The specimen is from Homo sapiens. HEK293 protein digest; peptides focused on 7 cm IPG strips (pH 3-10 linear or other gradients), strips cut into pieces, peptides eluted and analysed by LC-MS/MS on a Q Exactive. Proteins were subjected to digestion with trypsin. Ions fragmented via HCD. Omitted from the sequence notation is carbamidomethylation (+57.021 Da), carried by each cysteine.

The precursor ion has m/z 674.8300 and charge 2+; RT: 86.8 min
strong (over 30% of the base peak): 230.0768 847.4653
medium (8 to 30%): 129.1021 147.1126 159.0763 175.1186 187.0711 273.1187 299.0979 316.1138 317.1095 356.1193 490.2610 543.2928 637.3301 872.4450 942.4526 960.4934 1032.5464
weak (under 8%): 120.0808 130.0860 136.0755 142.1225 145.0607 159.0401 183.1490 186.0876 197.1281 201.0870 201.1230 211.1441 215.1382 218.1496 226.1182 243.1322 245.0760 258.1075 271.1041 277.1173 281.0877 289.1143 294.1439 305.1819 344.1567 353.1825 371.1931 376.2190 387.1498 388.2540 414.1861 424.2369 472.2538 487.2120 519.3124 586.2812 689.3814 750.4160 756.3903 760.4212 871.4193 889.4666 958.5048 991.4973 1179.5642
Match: (+43.01)-DASGQPIFNASAK [good]
Molecular formula: C57H89N17O21 | Calculated monoisotopic mass: 1347.6419 Da | Precursor error: +2.6 ppm | Explained intensity: 64% | Backbone bonds with an ion: 11 of 12 | Organism: Homo sapiens | Residues whose order the peaks leave open: G4-Q5
Peaks accounted for: 147.1126: y(1), 218.1496: y(2), 305.1819: y(3), 376.2190: y(4), 490.2610: y(5), 637.3301: y(6), 750.4160: y(7), 847.4653: y(8), 424.2369: y(8)++, 1032.5464: y(10), 159.0401: b(1), 230.0768: b(2), 317.1095: b(3), 129.1021: y(1)-H2O, 130.0860: y(1)-NH3, 201.1230: y(2)-NH3, 472.2538: y(5)-H2O, 958.5048: y(9)-NH3, 299.0979: b(3)-H2O, 356.1193: b(4)-H2O, 289.1143: a(3), 145.0607: internal SG, 159.0763: internal AS, 183.1490: internal PI-CO, 186.0876: internal GQ, 211.1441: internal PI, 226.1182: internal QP, 273.1187: internal SGQ, 344.1567: internal ASGQ, 543.2928: internal PIFNA, 120.0808: immonium F